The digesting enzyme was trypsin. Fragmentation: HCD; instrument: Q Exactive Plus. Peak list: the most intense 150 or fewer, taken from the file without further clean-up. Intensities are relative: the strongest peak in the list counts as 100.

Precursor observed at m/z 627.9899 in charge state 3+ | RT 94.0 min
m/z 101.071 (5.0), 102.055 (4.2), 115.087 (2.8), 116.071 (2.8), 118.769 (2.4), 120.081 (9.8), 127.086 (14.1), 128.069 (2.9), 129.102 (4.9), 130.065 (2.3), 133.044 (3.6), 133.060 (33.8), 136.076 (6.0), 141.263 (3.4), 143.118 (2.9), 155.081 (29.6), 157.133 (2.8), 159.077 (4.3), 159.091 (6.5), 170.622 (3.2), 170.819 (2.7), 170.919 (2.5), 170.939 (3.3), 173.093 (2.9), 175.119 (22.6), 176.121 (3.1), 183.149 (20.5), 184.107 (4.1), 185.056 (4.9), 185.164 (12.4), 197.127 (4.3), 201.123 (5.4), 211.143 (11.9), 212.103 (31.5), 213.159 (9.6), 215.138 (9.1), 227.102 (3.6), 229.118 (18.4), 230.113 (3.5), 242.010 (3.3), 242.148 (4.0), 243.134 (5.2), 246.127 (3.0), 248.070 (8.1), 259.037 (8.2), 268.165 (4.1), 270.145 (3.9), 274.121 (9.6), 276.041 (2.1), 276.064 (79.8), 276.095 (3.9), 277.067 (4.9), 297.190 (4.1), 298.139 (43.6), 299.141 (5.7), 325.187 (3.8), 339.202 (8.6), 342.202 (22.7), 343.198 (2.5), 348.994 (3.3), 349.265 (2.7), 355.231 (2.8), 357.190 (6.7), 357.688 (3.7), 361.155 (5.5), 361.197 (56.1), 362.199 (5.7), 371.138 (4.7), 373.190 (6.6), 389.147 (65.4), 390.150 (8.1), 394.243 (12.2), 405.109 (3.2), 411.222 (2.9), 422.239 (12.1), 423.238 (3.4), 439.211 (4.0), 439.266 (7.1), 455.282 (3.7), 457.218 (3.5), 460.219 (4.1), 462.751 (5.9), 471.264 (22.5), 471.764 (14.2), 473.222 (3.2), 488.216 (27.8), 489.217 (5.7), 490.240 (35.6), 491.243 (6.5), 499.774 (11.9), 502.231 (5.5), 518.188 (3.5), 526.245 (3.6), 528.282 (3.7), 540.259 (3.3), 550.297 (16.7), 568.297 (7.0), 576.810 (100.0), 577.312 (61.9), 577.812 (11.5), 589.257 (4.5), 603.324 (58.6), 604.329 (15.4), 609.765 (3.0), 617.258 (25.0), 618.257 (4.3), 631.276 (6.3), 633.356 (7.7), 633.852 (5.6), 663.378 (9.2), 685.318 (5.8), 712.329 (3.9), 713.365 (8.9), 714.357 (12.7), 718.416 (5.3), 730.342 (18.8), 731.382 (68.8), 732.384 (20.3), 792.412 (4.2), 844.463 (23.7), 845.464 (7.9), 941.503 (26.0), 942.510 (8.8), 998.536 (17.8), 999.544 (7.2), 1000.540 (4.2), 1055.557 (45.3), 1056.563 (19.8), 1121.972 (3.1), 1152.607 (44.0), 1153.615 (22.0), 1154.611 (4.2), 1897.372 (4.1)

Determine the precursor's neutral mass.
M = (m/z − 1.00728) × 3 = 1880.948 Da.

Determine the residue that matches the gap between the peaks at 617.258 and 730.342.
The gap is 113.084, which matches leucine or isoleucine (L/I), residue mass 113.084.

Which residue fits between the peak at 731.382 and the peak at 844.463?
Spacing 113.081 -> leucine or isoleucine (L/I), residue mass 113.084.

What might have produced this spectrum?
DC[Carbamidomethyl]LVELPGGPLQIEWR 99%

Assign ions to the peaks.
175.119 -> y1 +R, 361.197 -> y2 +W, 490.240 -> y3 +E, 603.324 -> y4 +I, 731.382 -> y5 +Q, 844.463 -> y6 +L, 471.264 -> y7^2+ +P, 998.536 -> y8 +G, 499.774 -> y8^2+, 1055.557 -> y9 +G, 528.282 -> y9^2+, 1152.607 -> y10 +P, 576.810 -> y10^2+, 633.356 -> y11^2+ +L, 276.064 -> b2 +DC[Carbamidomethyl], 389.147 -> b3 +L, 488.216 -> b4 +V, 617.258 -> b5 +E, 730.342 -> b6 +L, 713.365 -> y5-18, 714.357 -> y5-17, 357.190 -> y5-18^2+, 462.751 -> y7-17^2+, 568.297 -> y10-17^2+, 371.138 -> b3-18, 712.329 -> b6-18, 248.070 -> a2, 361.155 -> a3, 460.219 -> a4, 127.086 -> int. PG-28, 155.081 -> int. PG, 183.149 -> int. LP-28, 185.164 -> int. LV-28, 201.123 -> int. VE-28, 211.143 -> int. LP, 212.103 -> int. PGG, 213.159 -> int. LV, 215.138 -> int. EL-28, 229.118 -> int. VE, 242.148 -> int. LQ, 243.134 -> int. EL, 246.127 -> int. C[Carbamidomethyl]L-28, 268.165 -> int. LPG, 274.121 -> int. C[Carbamidomethyl]L, 325.187 -> int. LPGG, 339.202 -> int. PLQ, 342.202 -> int. LVE, 355.231 -> int. LQI, 373.190 -> int. C[Carbamidomethyl]LV, 422.239 -> int. PGGPL, 455.282 -> int. LVEL, 502.231 -> int. C[Carbamidomethyl]LVE, 550.297 -> int. PGGPLQ, 101.071 -> immonium Q, 102.055 -> immonium E, 133.044 -> immonium C(cam), 159.091 -> immonium W, 176.121 -> y1 isotope, 277.067 -> b2 isotope, 357.688 -> y5-18^2+ isotope, 362.199 -> y2 isotope, 390.150 -> b3 isotope, 423.238 -> int. PGGPL isotope, 471.764 -> y7^2+ isotope, 489.217 -> b4 isotope, 491.243 -> y3 isotope, 577.312 -> y10^2+ isotope, 577.812 -> y10^2+ 2nd isotope, 604.329 -> y4 isotope, 618.257 -> b5 isotope, 633.852 -> y11^2+ isotope, 732.384 -> y5 isotope, 845.464 -> y6 isotope, 999.544 -> y8 isotope, 1000.540 -> y8 2nd isotope, 1056.563 -> y9 isotope, 1153.615 -> y10 isotope, 1154.611 -> y10 2nd isotope

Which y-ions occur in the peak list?
y1, y2, y3, y4, y5, y6, y7, y8, y9, y10 and y11.

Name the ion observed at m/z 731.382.
m/z: 731.382 | Ion: y5 | Description: the last 5 residues (QIEWR), charge 1+

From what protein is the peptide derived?
diaminopimelate epimerase (Mp_1g18610, A0AAF6ARM0), residues 339 to 354 (not unique: other genes encoding it, 1).